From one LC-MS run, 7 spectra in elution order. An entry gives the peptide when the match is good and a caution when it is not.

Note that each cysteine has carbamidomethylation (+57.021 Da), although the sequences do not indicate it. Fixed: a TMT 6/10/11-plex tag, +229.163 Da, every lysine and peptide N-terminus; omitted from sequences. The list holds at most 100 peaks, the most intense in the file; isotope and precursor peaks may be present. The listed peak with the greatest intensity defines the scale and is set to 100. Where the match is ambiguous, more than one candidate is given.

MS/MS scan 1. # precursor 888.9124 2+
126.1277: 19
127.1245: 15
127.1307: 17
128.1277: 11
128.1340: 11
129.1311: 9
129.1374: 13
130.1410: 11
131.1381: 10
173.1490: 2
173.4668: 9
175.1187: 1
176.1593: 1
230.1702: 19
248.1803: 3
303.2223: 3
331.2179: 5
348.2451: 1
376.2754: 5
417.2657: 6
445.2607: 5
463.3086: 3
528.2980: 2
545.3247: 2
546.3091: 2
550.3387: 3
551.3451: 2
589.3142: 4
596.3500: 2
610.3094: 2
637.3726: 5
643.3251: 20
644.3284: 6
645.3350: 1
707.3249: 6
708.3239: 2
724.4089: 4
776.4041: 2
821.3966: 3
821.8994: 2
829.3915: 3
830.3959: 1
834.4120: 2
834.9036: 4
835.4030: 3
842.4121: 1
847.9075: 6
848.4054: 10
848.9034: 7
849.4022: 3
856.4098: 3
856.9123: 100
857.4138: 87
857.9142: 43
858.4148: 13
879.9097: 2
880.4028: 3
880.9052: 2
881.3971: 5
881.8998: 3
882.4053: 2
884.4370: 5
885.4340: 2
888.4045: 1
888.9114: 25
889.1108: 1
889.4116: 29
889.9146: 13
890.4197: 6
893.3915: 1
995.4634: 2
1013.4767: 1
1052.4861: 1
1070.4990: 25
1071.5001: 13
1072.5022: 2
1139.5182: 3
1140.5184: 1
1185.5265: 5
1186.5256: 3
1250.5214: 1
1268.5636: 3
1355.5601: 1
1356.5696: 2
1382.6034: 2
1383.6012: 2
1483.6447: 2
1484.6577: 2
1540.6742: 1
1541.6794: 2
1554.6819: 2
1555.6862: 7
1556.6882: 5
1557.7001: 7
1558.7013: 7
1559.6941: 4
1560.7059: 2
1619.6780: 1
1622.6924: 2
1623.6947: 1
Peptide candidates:
1. TNM(+15.99)N(+0.98)GECSSSSK: 99%
Ion assignments: 856.9123 (prec-CH4SO++) | 857.4138 (prec-CH4SO++ iso1) | 857.9142 (prec-CH4SO++ iso2) | 889.4116 (prec++ iso1) | 1070.4990 (y8) | 888.9114 (prec++) | 643.3251 (b4-CH4SO) | 230.1702 (whole tag) | 126.1277 (reporter ion) | 127.1307 (reporter ion) | 127.1245 (reporter ion) | 129.1374 (reporter ion) | 889.9146 (prec++ iso2) | 858.4148 (prec-CH4SO++ iso3) | 1071.5001 (y8 iso1) | 128.1340 (reporter ion) | 130.1410 (reporter ion) | 128.1277 (reporter ion) | 131.1381 (reporter ion) | 129.1311 (reporter ion) | 707.3249 (b4) | 890.4197 (prec++ iso3) | 644.3284 (b4-CH4SO iso1) | 417.2657 (a2) | 884.4370 (y6) | 445.2607 (b2) | 637.3726 (y4) | 331.2179 (b1) | 376.2754 (y1) | 1185.5265 (y9) | 724.4089 (y5) | 463.3086 (y2) | 880.4028 (prec-NH3++) | 1268.5636 (y10-CH4SO) | 829.3915 (b6-CH4SO) | 1186.5256 (y9 iso1) | 550.3387 (y3) | 303.2223 (a1) | 1072.5022 (y8 iso2) | 885.4340 (y6 iso1) | 995.4634 (y7-H2O) | 1383.6012 (y11-CH4SO iso1) | 879.9097 (prec-H2O++) | 528.2980 (b3-CH4SO) | 1382.6034 (y11-CH4SO) | 880.9052 (prec-NH3++ iso1) | 708.3239 (b4 iso1) | 551.3451 (y3 iso1) | 1052.4861 (y8-H2O) | 645.3350 (b4-CH4SO iso2) | 893.3915 (b6) | 1013.4767 (y7) | 1250.5214 (b10-CH4SO) | 830.3959 (b6-CH4SO iso1)

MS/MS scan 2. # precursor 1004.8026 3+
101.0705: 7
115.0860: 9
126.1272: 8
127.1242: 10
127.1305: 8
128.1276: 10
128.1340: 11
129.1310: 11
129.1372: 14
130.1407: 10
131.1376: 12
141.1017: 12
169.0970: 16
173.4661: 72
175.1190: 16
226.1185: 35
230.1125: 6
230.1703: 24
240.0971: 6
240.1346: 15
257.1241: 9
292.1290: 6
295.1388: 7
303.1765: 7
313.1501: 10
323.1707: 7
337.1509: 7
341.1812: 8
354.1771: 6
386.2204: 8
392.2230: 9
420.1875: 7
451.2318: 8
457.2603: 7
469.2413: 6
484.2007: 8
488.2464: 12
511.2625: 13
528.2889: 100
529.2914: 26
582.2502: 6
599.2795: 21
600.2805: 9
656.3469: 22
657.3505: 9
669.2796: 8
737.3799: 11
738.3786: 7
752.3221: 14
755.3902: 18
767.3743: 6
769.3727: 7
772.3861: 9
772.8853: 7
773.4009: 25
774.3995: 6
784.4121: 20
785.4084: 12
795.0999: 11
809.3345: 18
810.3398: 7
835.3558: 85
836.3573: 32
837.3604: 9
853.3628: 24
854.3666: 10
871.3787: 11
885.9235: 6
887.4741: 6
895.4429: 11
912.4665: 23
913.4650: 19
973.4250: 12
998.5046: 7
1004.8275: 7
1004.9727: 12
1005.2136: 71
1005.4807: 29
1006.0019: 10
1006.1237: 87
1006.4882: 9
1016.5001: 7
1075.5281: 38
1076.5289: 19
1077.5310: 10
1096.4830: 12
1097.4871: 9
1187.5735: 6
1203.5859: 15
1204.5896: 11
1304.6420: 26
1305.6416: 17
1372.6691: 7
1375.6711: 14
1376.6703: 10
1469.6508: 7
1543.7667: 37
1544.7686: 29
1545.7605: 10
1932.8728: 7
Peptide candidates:
1. SS(+79.97)ANTTPQSTGQPAATQYQQQPQQR: 60%
2. S(+79.97)SANTTPQSTGQPAATQYQQQPQQR: 35%
The fragments leave the site open.
Ion assignments for the leading candidate: 528.2889 (y4) | 1075.5281 (y8) | 1543.7667 (y13) | 226.1185 (internal PQ) | 1544.7686 (y13 iso1) | 529.2914 (y4 iso1) | 1304.6420 (y10) | 773.4009 (b6-H3PO4) | 853.3628 (b6-H2O) | 230.1703 (whole tag) | 912.4665 (y7) | 656.3469 (y5) | 599.2795 (internal PQSTGQ) | 784.4121 (y6) | 913.4650 (y7 iso1) | 1076.5289 (y8 iso1) | 1305.6416 (y10 iso1) | 169.0970 (internal PA) | 175.1190 (y1) | 240.1346 (internal PAA) | 1203.5859 (y9) | 1375.6711 (y11) | 752.3221 (b5-H2O) | 129.1372 (reporter ion) | 511.2625 (y4-NH3) | 1096.4830 (b8) | 131.1376 (reporter ion) | 785.4084 (y6 iso1) | 141.1017 (internal PA-CO) | 1204.5896 (y9 iso1) | 895.4429 (y7-NH3) | 871.3787 (b6) | 129.1310 (reporter ion) | 128.1340 (reporter ion) | 1376.6703 (y11 iso1) | 1545.7605 (y13 iso2) | 130.1407 (reporter ion) | 313.1501 (internal PQS) | 854.3666 (b6-H2O iso1) | 127.1242 (reporter ion) | 1077.5310 (y8 iso2) | 128.1276 (reporter ion) | 257.1241 (internal QQ) | 1097.4871 (b8 iso1) | 600.2805 (internal PQSTGQ iso1) | 772.3861 (y13++) | 657.3505 (y5 iso1) | 341.1812 (internal PAAT) | 386.2204 (b2-H3PO4) | 126.1272 (reporter ion) | 484.2007 (b2) | 669.2796 (b4) | 127.1305 (reporter ion) | 998.5046 (b8-H3PO4) | 295.1388 (internal PQS-H2O) | 420.1875 (internal QYQ) | 303.1765 (y2) | 101.0705 (imm(Q)) | 1469.6508 (b12) | 457.2603 (b3-H3PO4) | 772.8853 (y13++ iso1) | 230.1125 (internal TQ) | 354.1771 (internal QQP) | 767.3743 (y6-NH3) | 469.2413 (internal PAATQ) | 774.3995 (b6-H3PO4 iso1) | 292.1290 (internal QY)

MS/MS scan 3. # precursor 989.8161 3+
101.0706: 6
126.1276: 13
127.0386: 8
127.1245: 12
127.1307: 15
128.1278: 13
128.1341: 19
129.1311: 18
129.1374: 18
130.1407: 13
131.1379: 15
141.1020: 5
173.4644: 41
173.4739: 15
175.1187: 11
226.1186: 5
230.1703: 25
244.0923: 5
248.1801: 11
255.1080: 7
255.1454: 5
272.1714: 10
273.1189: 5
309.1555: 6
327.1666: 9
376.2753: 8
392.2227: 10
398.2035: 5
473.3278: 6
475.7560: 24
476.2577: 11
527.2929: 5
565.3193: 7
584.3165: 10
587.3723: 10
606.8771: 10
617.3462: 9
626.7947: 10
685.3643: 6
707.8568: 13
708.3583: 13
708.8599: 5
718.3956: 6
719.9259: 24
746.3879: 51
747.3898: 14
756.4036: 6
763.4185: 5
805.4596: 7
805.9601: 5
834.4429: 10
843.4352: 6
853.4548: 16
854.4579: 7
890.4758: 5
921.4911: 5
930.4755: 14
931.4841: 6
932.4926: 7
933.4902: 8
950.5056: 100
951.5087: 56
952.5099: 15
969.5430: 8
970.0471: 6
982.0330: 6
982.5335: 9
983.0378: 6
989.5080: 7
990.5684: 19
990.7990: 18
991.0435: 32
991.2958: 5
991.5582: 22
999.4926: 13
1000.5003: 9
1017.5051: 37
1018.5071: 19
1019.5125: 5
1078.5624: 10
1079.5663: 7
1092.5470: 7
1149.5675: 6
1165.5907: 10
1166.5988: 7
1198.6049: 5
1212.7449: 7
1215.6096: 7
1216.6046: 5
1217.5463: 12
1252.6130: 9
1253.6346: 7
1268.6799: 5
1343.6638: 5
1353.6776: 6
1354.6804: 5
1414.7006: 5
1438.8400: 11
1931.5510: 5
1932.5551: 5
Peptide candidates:
1. TATNEPSSPTQAAETSSQPPATGPSAPR: 99%
Ion assignments: 950.5056 (y10) | 951.5087 (y10 iso1) | 746.3879 (b5) | 1017.5051 (b8) | 230.1703 (whole tag) | 475.7560 (y10++) | 128.1341 (reporter ion) | 1018.5071 (b8 iso1) | 129.1311 (reporter ion) | 129.1374 (reporter ion) | 853.4548 (y9) | 127.1307 (reporter ion) | 131.1379 (reporter ion) | 952.5099 (y10 iso2) | 930.4755 (b7) | 747.3898 (b5 iso1) | 128.1278 (reporter ion) | 130.1407 (reporter ion) | 126.1276 (reporter ion) | 999.4926 (b8-H2O) | 127.1245 (reporter ion) | 476.2577 (y10++ iso1) | 175.1187 (y1) | 1078.5624 (y11) | 272.1714 (y2) | 1165.5907 (y12) | 584.3165 (y6) | 327.1666 (internal PTQ) | 1000.5003 (b8-H2O iso1) | 617.3462 (b4) | 933.4902 (y10-H2O iso1) | 1166.5988 (y12 iso1) | 932.4926 (y10-H2O) | 1079.5663 (y11 iso1) | 854.4579 (y9 iso1) | 989.5080 (a8) | 1215.6096 (b10) | 685.3643 (y7) | 1353.6776 (y14) | 309.1555 (internal PTQ-H2O) | 718.3956 (a5) | 931.4841 (b7 iso1) | 843.4352 (b6) | 101.0706 (imm(Q)) | 756.4036 (y8) | 255.1454 (y2-NH3) | 226.1186 (internal QP) | 244.0923 (internal NE) | 1343.6638 (b11) | 398.2035 (internal PTQA) | 1354.6804 (y14 iso1) | 527.2929 (y5) | 1414.7006 (b12) | 1019.5125 (b8 iso2) | 1216.6046 (b10 iso1)

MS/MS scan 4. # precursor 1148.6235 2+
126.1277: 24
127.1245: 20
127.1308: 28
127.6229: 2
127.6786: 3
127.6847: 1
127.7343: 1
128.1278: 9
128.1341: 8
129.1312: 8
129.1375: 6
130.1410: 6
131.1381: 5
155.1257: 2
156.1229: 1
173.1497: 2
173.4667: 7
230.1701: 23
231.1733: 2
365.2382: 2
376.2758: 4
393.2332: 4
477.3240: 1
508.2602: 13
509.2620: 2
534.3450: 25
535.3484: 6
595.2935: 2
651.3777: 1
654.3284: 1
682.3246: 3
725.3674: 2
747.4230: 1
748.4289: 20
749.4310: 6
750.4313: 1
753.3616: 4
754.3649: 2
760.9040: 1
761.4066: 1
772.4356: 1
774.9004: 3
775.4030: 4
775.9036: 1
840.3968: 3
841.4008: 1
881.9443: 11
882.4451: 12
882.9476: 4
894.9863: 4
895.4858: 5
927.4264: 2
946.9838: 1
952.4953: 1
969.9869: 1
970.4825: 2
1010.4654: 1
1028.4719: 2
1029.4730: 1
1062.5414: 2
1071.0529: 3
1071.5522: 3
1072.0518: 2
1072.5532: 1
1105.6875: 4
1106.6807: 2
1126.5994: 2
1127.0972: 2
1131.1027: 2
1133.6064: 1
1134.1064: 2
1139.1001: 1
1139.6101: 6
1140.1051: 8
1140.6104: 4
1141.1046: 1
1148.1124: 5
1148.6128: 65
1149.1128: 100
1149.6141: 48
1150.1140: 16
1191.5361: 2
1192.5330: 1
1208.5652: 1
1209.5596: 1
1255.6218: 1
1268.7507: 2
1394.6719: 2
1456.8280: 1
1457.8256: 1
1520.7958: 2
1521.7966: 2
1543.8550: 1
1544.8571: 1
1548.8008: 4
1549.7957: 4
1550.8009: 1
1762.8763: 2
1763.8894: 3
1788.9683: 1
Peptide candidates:
1. YDSSASSTYKPNGTK as its M+3 isotope: 70%
2. YDSSASSTYKPN(+0.98)GTK as its M+2 isotope: 25%
The extra dalton could be deamidation or an isotope peak.
Ion assignments for the leading candidate: 127.1308 (reporter ion) | 534.3450 (y3) | 126.1277 (reporter ion) | 230.1701 (whole tag) | 127.1245 (reporter ion) | 508.2602 (b2) | 128.1278 (reporter ion) | 129.1312 (reporter ion) | 128.1341 (reporter ion) | 129.1375 (reporter ion) | 130.1410 (reporter ion) | 535.3484 (y3 iso1) | 131.1381 (reporter ion) | 1549.7957 (b10 iso1) | 1548.8008 (b10) | 775.4030 (b10++ iso1) | 753.3616 (b5) | 376.2758 (y1) | 393.2332 (b1) | 682.3246 (b4) | 774.9004 (b10++) | 840.3968 (b6) | 509.2620 (b2 iso1) | 1191.5361 (b9) | 1028.4719 (b8) | 595.2935 (b3) | 927.4264 (b7) | 754.3649 (b5 iso1) | 231.1733 (whole tag iso1) | 1520.7958 (a10) | 365.2382 (a1) | 1521.7966 (a10 iso1) | 725.3674 (a5) | 654.3284 (a4) | 841.4008 (b6 iso1) | 1029.4730 (b8 iso1) | 1010.4654 (b8-H2O) | 1550.8009 (b10 iso2) | 1192.5330 (b9 iso1) | 775.9036 (b10++ iso2) | 477.3240 (y2)

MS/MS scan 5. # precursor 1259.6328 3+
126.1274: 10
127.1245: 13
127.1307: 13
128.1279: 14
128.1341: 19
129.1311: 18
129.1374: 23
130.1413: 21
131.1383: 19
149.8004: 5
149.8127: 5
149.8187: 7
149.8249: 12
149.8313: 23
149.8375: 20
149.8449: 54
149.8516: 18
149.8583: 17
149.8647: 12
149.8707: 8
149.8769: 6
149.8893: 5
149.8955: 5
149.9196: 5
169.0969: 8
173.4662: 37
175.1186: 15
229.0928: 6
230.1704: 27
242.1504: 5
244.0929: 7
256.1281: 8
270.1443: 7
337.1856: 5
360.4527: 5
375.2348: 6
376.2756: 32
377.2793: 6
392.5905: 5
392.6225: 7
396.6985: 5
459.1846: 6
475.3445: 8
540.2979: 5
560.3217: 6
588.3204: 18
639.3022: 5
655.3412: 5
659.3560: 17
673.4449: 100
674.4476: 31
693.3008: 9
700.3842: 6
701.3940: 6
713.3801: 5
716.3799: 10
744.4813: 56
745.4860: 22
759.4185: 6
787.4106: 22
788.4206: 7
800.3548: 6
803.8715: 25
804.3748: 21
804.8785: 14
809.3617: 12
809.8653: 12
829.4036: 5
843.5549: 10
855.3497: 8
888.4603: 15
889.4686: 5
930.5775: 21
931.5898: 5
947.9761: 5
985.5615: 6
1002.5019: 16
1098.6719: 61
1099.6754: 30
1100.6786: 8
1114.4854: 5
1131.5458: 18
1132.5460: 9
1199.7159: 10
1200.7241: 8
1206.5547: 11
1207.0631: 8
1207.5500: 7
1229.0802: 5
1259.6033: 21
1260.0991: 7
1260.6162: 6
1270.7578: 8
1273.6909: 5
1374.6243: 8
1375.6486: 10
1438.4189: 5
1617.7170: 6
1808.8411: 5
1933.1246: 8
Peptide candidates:
1. EGTAAGATNEQDNEASVTANNSGSATPASVAPTVK as its M+1 isotope: 90%
2. EGTAAGATNEQDNEASVTANN(+0.98)SGSATPASVAPTVK: 5%
The extra dalton could be deamidation or an isotope peak.
Ion assignments for the leading candidate: 673.4449 (y4) | 1098.6719 (y9) | 744.4813 (y5) | 376.2756 (y1) | 674.4476 (y4 iso1) | 1099.6754 (y9 iso1) | 230.1704 (whole tag) | 129.1374 (reporter ion) | 745.4860 (y5 iso1) | 787.4106 (b7) | 130.1413 (reporter ion) | 930.5775 (y7) | 131.1383 (reporter ion) | 128.1341 (reporter ion) | 129.1311 (reporter ion) | 588.3204 (b4) | 1131.5458 (b10) | 659.3560 (b5) | 1002.5019 (b9) | 888.4603 (b8) | 128.1279 (reporter ion) | 127.1307 (reporter ion) | 127.1245 (reporter ion) | 716.3799 (b6) | 126.1274 (reporter ion) | 1199.7159 (y10) | 843.5549 (y6) | 1132.5460 (b10 iso1) | 1270.7578 (y11) | 1200.7241 (y10 iso1) | 169.0969 (internal PA) | 1100.6786 (y9 iso2) | 475.3445 (y2) | 256.1281 (internal PAS) | 1374.6243 (b12) | 270.1443 (internal ATP) | 244.0929 (internal NE) | 788.4206 (b7 iso1) | 1617.7170 (b14) | 377.2793 (y1 iso1) | 560.3217 (a4) | 229.0928 (internal NN) | 759.4185 (a7) | 889.4686 (b8 iso1)

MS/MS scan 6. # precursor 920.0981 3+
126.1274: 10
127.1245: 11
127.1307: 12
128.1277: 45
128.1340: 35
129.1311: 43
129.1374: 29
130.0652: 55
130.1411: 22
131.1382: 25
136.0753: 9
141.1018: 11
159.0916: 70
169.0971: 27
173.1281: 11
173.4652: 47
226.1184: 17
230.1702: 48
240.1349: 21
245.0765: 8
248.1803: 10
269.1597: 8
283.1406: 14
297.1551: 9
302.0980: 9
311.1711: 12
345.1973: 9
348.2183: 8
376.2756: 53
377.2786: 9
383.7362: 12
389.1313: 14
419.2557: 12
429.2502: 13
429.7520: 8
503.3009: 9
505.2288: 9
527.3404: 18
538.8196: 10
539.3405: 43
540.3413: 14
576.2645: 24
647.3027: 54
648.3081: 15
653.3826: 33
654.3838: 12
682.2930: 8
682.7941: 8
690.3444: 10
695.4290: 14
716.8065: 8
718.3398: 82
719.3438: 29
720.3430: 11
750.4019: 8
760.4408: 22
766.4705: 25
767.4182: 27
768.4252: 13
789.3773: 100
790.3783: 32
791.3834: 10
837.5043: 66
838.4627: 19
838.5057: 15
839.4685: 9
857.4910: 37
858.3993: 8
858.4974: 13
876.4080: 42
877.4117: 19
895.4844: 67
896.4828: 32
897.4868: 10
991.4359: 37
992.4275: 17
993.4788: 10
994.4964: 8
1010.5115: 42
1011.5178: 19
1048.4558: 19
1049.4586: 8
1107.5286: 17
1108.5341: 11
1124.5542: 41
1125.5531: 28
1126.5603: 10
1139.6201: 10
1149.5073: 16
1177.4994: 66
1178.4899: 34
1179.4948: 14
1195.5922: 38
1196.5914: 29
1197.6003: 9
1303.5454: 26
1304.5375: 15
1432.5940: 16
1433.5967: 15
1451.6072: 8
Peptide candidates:
1. DCAAAASN(+0.98)GEWSIANN(+0.98)GANNYK: 99%
Ion assignments: 789.3773 (b6) | 718.3398 (b5) | 159.0916 (imm(W)) | 895.4844 (y6) | 1177.4994 (b10) | 647.3027 (b4) | 376.2756 (y1) | 230.1702 (whole tag) | 128.1277 (reporter ion) | 539.3405 (y2) | 129.1311 (reporter ion) | 876.4080 (b7) | 1010.5115 (y7) | 1124.5542 (y8) | 1195.5922 (y9) | 991.4359 (b8) | 128.1340 (reporter ion) | 653.3826 (y3) | 896.4828 (y6 iso1) | 790.3783 (b6 iso1) | 719.3438 (b5 iso1) | 1196.5914 (y9 iso1) | 129.1374 (reporter ion) | 1125.5531 (y8 iso1) | 767.4182 (y4) | 131.1382 (reporter ion) | 576.2645 (b3) | 130.1411 (reporter ion) | 877.4117 (b7 iso1) | 838.4627 (y5) | 1011.5178 (y7 iso1) | 1048.4558 (b9) | 1107.5286 (y8-NH3) | 1432.5940 (b12-H2O) | 1149.5073 (a10) | 648.3081 (b4 iso1) | 1433.5967 (b12-H2O iso1) | 389.1313 (internal SN(+0.98)GE) | 540.3413 (y2 iso1) | 768.4252 (y4 iso1) | 127.1307 (reporter ion) | 654.3838 (y3 iso1) | 127.1245 (reporter ion) | 720.3430 (b5 iso2) | 1108.5341 (y8-NH3 iso1) | 690.3444 (a5) | 897.4868 (y6 iso2) | 126.1274 (reporter ion) | 993.4788 (y7-NH3) | 791.3834 (b6 iso2) | 1126.5603 (y8 iso2) | 839.4685 (y5 iso1) | 377.2786 (y1 iso1) | 505.2288 (b2) | 1197.6003 (y9 iso2) | 345.1973 (b1) | 302.0980 (internal N(+0.98)GE) | 136.0753 (imm(Y)) | 750.4019 (y4-NH3) | 1049.4586 (b9 iso1) | 858.3993 (b7-H2O)

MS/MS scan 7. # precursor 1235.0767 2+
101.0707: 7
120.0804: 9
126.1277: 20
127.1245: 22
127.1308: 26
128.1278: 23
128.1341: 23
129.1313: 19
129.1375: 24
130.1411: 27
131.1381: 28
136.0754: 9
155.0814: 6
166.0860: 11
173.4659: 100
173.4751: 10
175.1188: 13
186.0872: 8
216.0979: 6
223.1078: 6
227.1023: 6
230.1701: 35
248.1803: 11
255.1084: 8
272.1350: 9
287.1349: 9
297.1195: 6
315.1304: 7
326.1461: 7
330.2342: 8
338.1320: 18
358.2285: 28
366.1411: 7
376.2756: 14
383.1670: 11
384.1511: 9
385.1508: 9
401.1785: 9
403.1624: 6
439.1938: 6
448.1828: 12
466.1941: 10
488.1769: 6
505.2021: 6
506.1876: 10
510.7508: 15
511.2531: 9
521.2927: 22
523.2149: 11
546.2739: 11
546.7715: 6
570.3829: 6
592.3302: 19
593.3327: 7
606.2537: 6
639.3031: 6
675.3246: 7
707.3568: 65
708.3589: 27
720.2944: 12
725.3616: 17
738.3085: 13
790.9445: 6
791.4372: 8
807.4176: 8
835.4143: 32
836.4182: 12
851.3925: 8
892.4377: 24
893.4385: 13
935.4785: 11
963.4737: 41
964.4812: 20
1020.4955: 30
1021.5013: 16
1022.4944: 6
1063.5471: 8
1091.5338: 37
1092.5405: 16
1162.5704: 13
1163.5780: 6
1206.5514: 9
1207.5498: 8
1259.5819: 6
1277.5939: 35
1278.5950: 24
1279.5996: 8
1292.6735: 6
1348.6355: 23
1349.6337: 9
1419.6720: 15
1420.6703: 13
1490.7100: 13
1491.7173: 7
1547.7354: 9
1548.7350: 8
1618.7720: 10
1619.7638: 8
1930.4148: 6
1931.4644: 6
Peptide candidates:
1. QYADQGAGAADAAAGAIGGTGQN(+0.98)GF: 98%
Ion assignments: 707.3568 (b4) | 963.4737 (b7) | 1091.5338 (b9) | 1277.5939 (b11) | 230.1701 (whole tag) | 835.4143 (b5) | 1020.4955 (b8) | 131.1381 (reporter ion) | 358.2285 (b1) | 130.1411 (reporter ion) | 708.3589 (b4 iso1) | 127.1308 (reporter ion) | 129.1375 (reporter ion) | 1278.5950 (b11 iso1) | 892.4377 (b6) | 128.1341 (reporter ion) | 128.1278 (reporter ion) | 1348.6355 (b12) | 127.1245 (reporter ion) | 521.2927 (b2) | 126.1277 (reporter ion) | 964.4812 (b7 iso1) | 592.3302 (b3) | 129.1313 (reporter ion) | 338.1320 (y3) | 1092.5405 (b9 iso1) | 1021.5013 (b8 iso1) | 1419.6720 (b13) | 1162.5704 (b10) | 1490.7100 (b14) | 738.3085 (y8) | 893.4385 (b6 iso1) | 1420.6703 (b13 iso1) | 448.1828 (y4-H2O) | 836.4182 (b5 iso1) | 720.2944 (y8-H2O) | 935.4785 (a7) | 166.0860 (y1) | 523.2149 (y5) | 1618.7720 (b16) | 466.1941 (y4) | 506.1876 (y5-NH3) | 120.0804 (imm(F)) | 136.0754 (imm(Y)) | 287.1349 (internal TGQ) | 1547.7354 (b15) | 1349.6337 (b12 iso1) | 851.3925 (y9) | 1619.7638 (b16 iso1) | 186.0872 (internal QG) | 330.2342 (a1) | 807.4176 (a5) | 1279.5996 (b11 iso2) | 1548.7350 (b15 iso1) | 101.0707 (imm(Q)) | 1491.7173 (b14 iso1) | 315.1304 (internal ADQ) | 593.3327 (b3 iso1) | 606.2537 (y6-H2O) | 1259.5819 (b11-H2O) | 223.1078 (y2) | 216.0979 (internal GGT) | 1163.5780 (b10 iso1)

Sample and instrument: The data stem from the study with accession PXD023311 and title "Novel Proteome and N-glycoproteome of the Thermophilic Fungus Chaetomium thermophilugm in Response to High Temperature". The sample under study is from Thermochaetoides thermophila. Recorded for this sample: strain: CGMCC 3.17990; material: mycelium; medium: CCM medium; time: 3 days growth; temperature: 30, 50 and 55 °C mixed in one TMT set; fraction: 2. The protease here was trypsin. Fragmentation by HCD; spectra measured on Q Exactive Plus.